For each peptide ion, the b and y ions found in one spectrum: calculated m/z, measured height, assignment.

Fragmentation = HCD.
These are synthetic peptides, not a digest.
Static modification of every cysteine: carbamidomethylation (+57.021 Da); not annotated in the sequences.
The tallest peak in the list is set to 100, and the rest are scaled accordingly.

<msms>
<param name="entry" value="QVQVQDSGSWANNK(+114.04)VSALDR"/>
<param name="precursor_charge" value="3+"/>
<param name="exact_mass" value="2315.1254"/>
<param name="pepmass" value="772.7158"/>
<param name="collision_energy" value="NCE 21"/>
<mzs>175.119 228.134 290.146 356.193 403.230 451.756 455.261 474.267 508.778 561.299 565.799 583.320 601.318 660.367 694.357 737.873 766.384 809.900 828.890 867.414 902.505 931.443 980.977 1016.548 1045.006 1094.541 1130.591 1201.628</mzs>
<intensities>5.00 27.00 4.00 18.01 4.00 4.00 11.00 6.00 7.00 29.00 15.00 5.00 11.00 24.00 9.00 7.00 31.01 29.00 3.00 71.00 2.00 100.00 62.01 5.00 71.00 3.00 8.00 5.00</intensities>
<label>"y1+" "b2+" "y2+" "b3+" "y3+" "y7++" "b4+" "y4+" "y8++" "y5+" "y9++" "b5+" "y10++" "y6+" "y11++" "y12++" "y13++" "y14++" "b14++" "y15++" "y7+" "y16++" "y17++" "y8+" "y18++" "y19++" "y9+" "y10+"</label>
</msms>

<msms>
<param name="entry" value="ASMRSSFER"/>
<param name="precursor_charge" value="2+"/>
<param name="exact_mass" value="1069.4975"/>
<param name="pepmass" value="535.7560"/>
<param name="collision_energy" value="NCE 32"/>
<mzs>159.076 175.119 304.162 391.201 446.218 448.700 451.230 456.721 500.237 533.250 538.262 620.282 625.294 767.350 896.393</mzs>
<intensities>17.00 100.00 4.00 5.00 12.00 8.00 5.00 9.00 4.00 3.00 15.00 27.00 56.98 26.00 75.00</intensities>
<label>"b2+" "y1+" "y2+" "y6++" "b4+" "b8++" "y3+" "y7++" "y8++" "b5+" "y4+" "b6+" "y5+" "b7+" "b8+"</label>
</msms>

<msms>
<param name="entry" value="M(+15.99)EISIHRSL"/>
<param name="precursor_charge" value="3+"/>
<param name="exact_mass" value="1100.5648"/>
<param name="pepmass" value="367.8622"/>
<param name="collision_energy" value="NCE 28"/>
<mzs>110.071 132.102 219.134 256.651 277.085 313.193 356.709 375.235 390.169 413.251 477.772 512.294 625.378 712.410</mzs>
<intensities>15.00 3.00 4.00 45.00 3.00 15.00 54.98 36.01 2.00 18.99 6.00 100.00 17.00 36.01</intensities>
<label>"imm(H)" "y1+" "y2+" "y4++" "b2+" "y5++" "y6++" "y3+" "b3+" "y7++" "y8++" "y4+" "y5+" "y6+"</label>
</msms>

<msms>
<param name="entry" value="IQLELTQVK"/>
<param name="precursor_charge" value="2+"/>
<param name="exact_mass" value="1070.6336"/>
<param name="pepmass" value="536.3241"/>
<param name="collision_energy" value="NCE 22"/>
<mzs>147.113 242.150 246.181 355.234 374.240 415.753 475.287 479.782 484.277 588.372 597.361 717.414 830.498 925.535 958.557</mzs>
<intensities>3.00 79.00 2.00 12.00 2.00 1.00 9.00 15.00 5.00 10.00 2.00 23.00 100.00 2.00 5.00</intensities>
<label>"y1+" "b2+" "y2+" "b3+" "y3+" "y7++" "y4+" "y8++" "b4+" "y5+" "b5+" "y6+" "y7+" "b8+" "y8+"</label>
</msms>

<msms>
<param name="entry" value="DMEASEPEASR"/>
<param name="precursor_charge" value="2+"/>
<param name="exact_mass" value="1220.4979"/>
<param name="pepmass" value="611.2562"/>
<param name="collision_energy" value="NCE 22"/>
<mzs>247.075 262.151 280.145 333.188 376.117 447.154 462.231 488.223 534.186 553.743 559.283 663.229 688.326 775.358 846.395 975.438</mzs>
<intensities>37.99 5.00 2.00 3.00 47.00 32.01 2.00 16.00 11.00 4.00 100.00 14.00 27.00 72.02 62.01 33.01</intensities>
<label>"b2+" "y2+" "y5++" "y3+" "b3+" "b4+" "y4+" "y9++" "b5+" "y10++" "y5+" "b6+" "y6+" "y7+" "y8+" "y9+"</label>
</msms>

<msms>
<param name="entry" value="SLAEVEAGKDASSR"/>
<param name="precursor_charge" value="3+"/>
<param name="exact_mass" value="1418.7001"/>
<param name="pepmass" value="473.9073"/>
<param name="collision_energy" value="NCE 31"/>
<mzs>175.119 201.123 262.151 272.160 349.183 360.685 396.204 420.220 460.725 510.259 535.247 574.781 610.299 663.342 666.841 720.363 791.401 920.443 1019.512</mzs>
<intensities>2.00 32.01 1.00 5.00 2.00 3.00 11.00 11.00 13.00 33.01 11.00 18.99 100.00 5.00 3.00 22.00 23.00 18.99 6.00</intensities>
<label>"y1+" "b2+" "y2+" "b3+" "y3+" "y7++" "y8++" "y4+" "y9++" "y10++" "y5+" "y11++" "y12++" "y6+" "y13++" "y7+" "y8+" "y9+" "y10+"</label>
</msms>

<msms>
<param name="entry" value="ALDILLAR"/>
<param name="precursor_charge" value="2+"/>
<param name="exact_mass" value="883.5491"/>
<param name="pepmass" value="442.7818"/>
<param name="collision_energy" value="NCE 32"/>
<mzs>175.119 185.128 246.156 300.155 359.240 413.239 472.324 585.408 700.435 813.519</mzs>
<intensities>10.00 23.00 6.00 25.00 17.00 3.00 40.99 32.01 100.00 3.00</intensities>
<label>"y1+" "b2+" "y2+" "b3+" "y3+" "b4+" "y4+" "y5+" "y6+" "y7+"</label>
</msms>

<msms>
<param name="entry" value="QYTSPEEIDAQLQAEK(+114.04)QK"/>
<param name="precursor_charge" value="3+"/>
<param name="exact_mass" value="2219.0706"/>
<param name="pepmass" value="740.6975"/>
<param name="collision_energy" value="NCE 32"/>
<mzs>147.113 275.171 292.129 393.177 480.209 517.309 646.352 706.304 717.389 835.347 845.448 870.942 948.431 958.532 1063.458 1086.590 1157.627 1272.654 1385.738</mzs>
<intensities>17.00 12.00 24.00 9.00 10.00 49.00 54.00 15.00 100.00 33.01 52.00 27.00 9.00 47.00 17.00 10.00 13.00 28.00 11.00</intensities>
<label>"y1+" "y2+" "b2+" "b3+" "b4+" "y3+" "y4+" "b6+" "y5+" "b7+" "y6+" "y14++" "b8+" "y7+" "b9+" "y8+" "y9+" "y10+" "y11+"</label>
</msms>

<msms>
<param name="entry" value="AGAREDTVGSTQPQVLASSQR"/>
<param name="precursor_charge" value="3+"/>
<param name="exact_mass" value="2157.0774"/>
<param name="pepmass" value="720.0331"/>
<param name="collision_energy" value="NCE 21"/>
<mzs>175.119 303.178 390.210 429.209 472.725 477.242 493.275 523.249 548.279 557.304 587.278 600.274 607.828 635.805 661.363 679.855 699.834 701.321 749.368 760.431 800.390 805.910 841.429 857.411 884.945 888.490 944.443 985.543 1045.491 1113.601 1173.549</mzs>
<intensities>1.37 2.74 6.85 2.74 6.85 15.06 98.63 5.48 23.29 6.85 42.46 1.37 2.74 1.37 28.76 2.74 10.96 6.85 20.54 12.33 17.81 9.59 8.22 8.22 2.74 4.11 9.59 100.00 8.22 5.48 47.95</intensities>
<label>"y1+" "y2+" "y3+" "b9++" "b10++" "y4+" "y9++" "b11++" "y5+" "y10++" "b12++" "b6+" "y11++" "b13++" "y6+" "y13++" "b14++" "b7+" "b15++" "y7+" "b8+" "b16++" "b17++" "b9+" "b18++" "y8+" "b10+" "y9+" "b11+" "y10+" "b12+"</label>
</msms>

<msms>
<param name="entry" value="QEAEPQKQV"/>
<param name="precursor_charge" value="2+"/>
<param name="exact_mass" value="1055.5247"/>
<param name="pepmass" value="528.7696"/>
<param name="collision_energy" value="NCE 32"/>
<mzs>118.086 246.145 258.108 300.179 329.146 374.240 458.188 470.230 502.298 555.241 599.351 728.394 799.431 811.394 928.473</mzs>
<intensities>7.00 17.00 23.00 17.00 12.00 34.01 10.00 7.00 3.00 3.00 100.00 5.00 14.00 8.00 5.00</intensities>
<label>"y1+" "y2+" "b2+" "y5++" "b3+" "y3+" "b4+" "b8++" "y4+" "b5+" "y5+" "y6+" "y7+" "b7+" "y8+"</label>
</msms>

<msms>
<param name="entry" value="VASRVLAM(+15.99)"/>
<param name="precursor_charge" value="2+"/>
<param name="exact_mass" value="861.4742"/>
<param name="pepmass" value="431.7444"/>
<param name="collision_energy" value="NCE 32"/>
<mzs>166.053 171.113 237.090 257.161 258.145 350.174 414.246 513.314 605.344 626.398 692.376 697.436 763.413</mzs>
<intensities>100.00 25.00 38.99 1.00 2.00 2.00 22.00 15.00 2.00 41.99 62.01 38.99 60.99</intensities>
<label>"y1+" "b2+" "y2+" "b5++" "b3+" "y3+" "b4+" "b5+" "y5+" "b6+" "y6+" "b7+" "y7+"</label>
</msms>

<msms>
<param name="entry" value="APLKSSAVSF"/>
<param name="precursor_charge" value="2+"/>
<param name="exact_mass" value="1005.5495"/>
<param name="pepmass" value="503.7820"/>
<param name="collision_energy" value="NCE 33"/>
<mzs>166.086 169.097 253.118 282.181 410.276 421.243 468.263 497.308 584.340 655.377 725.383 754.446 838.467 841.478</mzs>
<intensities>93.99 13.00 100.00 4.00 6.00 2.00 5.00 4.00 8.00 34.01 5.00 48.00 5.00 10.00</intensities>
<label>"y1+" "b2+" "y2+" "b3+" "b4+" "b9++" "y9++" "b5+" "b6+" "b7+" "y7+" "b8+" "y8+" "b9+"</label>
</msms>

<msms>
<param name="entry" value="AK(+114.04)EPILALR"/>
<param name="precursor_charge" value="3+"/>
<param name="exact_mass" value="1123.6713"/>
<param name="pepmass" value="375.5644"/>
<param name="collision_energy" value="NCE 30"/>
<mzs>175.119 222.116 236.666 270.642 288.203 314.182 341.734 359.240 443.225 472.324 540.278 585.408 653.362 682.461 811.504</mzs>
<intensities>31.01 1.00 4.00 4.00 17.00 14.00 1.00 62.01 25.00 100.00 11.00 6.00 13.00 6.00 1.00</intensities>
<label>"y1+" "b3++" "y4++" "b4++" "y2+" "b2+" "y6++" "y3+" "b3+" "y4+" "b4+" "y5+" "b5+" "y6+" "y7+"</label>
</msms>

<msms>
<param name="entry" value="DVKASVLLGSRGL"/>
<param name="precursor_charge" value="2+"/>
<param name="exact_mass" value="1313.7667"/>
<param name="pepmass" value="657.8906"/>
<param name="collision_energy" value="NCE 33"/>
<mzs>132.102 189.123 215.103 343.198 345.224 414.235 432.257 489.278 501.267 550.843 563.833 592.343 600.377 602.362 713.419 715.446 814.515 826.503 883.525 901.547 972.584 1100.679</mzs>
<intensities>1.00 1.00 15.00 12.00 4.00 62.01 10.00 73.00 13.00 100.00 4.00 2.00 18.01 52.00 5.00 62.01 27.00 2.00 3.00 83.01 91.02 7.00</intensities>
<label>"y1+" "y2+" "b2+" "b3+" "y3+" "b4+" "y4+" "y5+" "b5+" "y11++" "b11++" "b12++" "y12++" "y6+" "b7+" "y7+" "y8+" "b8+" "b9+" "y9+" "y10+" "y11+"</label>
</msms>